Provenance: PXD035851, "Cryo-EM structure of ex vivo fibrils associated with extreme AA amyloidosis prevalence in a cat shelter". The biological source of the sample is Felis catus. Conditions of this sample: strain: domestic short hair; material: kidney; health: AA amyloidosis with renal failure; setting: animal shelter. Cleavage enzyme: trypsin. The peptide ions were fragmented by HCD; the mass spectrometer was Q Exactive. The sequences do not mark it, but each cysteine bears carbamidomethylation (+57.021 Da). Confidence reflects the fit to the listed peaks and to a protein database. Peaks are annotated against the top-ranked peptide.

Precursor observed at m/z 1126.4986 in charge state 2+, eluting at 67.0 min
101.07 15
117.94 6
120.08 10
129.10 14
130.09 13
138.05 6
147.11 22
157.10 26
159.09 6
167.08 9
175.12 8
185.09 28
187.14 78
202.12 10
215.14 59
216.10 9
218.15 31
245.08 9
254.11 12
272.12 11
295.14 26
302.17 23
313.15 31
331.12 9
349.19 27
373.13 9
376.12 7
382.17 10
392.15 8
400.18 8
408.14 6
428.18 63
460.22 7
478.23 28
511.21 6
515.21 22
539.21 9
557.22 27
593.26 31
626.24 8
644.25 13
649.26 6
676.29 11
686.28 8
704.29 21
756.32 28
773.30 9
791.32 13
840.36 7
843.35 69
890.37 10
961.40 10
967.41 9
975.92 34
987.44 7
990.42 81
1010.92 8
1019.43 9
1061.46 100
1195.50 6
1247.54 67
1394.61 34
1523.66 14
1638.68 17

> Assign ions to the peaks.
101.07: immonium Q
120.08: immonium F
129.10: y1-H2O
130.09: y1-NH3
147.11: y1
157.10: internal SP-CO
159.09: immonium W
167.08: internal SP-H2O
185.09: internal SP
187.14: a2
215.14: b2
216.10: internal SQ
218.15: y2
245.08: internal DE
254.11: internal SPS-H2O
272.12: internal SPS
295.14: internal PSQ-H2O
302.17: b3
313.15: internal PSQ
331.12: internal SQD
349.19: y3
373.13: internal QDE
376.12: internal DEM
392.15: internal DEF
400.18: internal SPSQ
408.14: internal YDE
428.18: internal PSQD
460.22: y4-H2O
478.23: y4
557.22: internal PSQDE
593.26: y5
704.29: internal PSQDEF
756.32: y6
843.35: y7
967.41: y16-NH3++
975.92: y16++
987.44: b9-H2O
990.42: y8
1010.92: y17-NH3++
1019.43: y17++
1061.46: y9
1247.54: y10
1394.61: y11
1523.66: y12
1638.68: y13

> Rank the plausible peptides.
TLSPSQDEFWAFSYDEMAK
Conf.: 0.99

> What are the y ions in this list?
y1, y2, y3, y4, y5, y6, y7, y8, y9, y10, y11, y12, y13, y16 and y17.